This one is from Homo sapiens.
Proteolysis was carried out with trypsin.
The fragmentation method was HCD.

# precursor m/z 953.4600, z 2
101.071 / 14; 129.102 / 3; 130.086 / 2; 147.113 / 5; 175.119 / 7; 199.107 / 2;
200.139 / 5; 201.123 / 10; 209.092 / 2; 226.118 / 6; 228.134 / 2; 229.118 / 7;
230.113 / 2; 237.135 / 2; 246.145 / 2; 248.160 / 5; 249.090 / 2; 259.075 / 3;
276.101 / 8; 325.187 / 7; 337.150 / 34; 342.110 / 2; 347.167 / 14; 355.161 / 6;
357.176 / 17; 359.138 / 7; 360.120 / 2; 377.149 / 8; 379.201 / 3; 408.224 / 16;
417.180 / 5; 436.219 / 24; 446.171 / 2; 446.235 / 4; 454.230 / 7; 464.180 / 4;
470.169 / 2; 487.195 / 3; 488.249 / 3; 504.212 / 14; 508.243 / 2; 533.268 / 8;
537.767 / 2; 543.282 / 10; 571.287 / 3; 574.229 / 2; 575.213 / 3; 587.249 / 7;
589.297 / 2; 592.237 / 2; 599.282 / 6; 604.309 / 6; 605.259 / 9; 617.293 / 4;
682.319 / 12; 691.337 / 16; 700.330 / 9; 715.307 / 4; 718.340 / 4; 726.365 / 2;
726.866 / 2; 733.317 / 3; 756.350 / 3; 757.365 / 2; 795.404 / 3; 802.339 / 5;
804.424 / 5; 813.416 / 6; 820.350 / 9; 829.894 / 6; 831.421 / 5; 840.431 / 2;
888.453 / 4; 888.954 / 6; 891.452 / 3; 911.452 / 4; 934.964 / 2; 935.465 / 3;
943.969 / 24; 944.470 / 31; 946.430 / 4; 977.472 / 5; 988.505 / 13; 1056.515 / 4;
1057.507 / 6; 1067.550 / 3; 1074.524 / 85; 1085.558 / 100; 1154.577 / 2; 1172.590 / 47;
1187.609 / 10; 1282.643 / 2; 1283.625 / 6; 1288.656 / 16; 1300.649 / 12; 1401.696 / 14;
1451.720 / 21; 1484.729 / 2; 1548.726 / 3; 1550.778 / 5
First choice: EPQVYTLPPSREEMTK isolated at M+1
Est. probability: 0.90
Matched intensity: 44% | Backbone bonds with an ion: 11 of 15 | Residues whose order the peaks leave open: P2-Q3, P9-E12
Peak annotations: 101.071: immonium Q, 129.102: y1-H2O, 130.086: y1-NH3, 147.113: y1, 199.107: a2, 209.092: b2-H2O, 248.160: y2, 325.187: int. PQV, 337.150: b3-H2O, 355.161: b3, 379.201: y3, 436.219: b4-H2O, 454.230: b4, 488.249: int. PQVY, 508.243: y4, 537.767: y9^2+, 589.297: a5, 599.282: b5-H2O, 617.293: b5, 700.330: b6-H2O, 718.340: b6, 726.365: y12^2+, 726.866: y12^2+ isotope, 813.416: b7-H2O, 831.421: b7, 888.453: y15^2+, 888.954: y15^2+ isotope, 911.452: b8-NH3, 943.969: precursor-H2O^2+, 944.470: precursor-H2O^2+ isotope, 977.472: y8, 1056.515: y9-H2O, 1057.507: y9-NH3, 1074.524: y9, 1187.609: y10, 1288.656: y11, 1451.720: y12, 1550.778: y13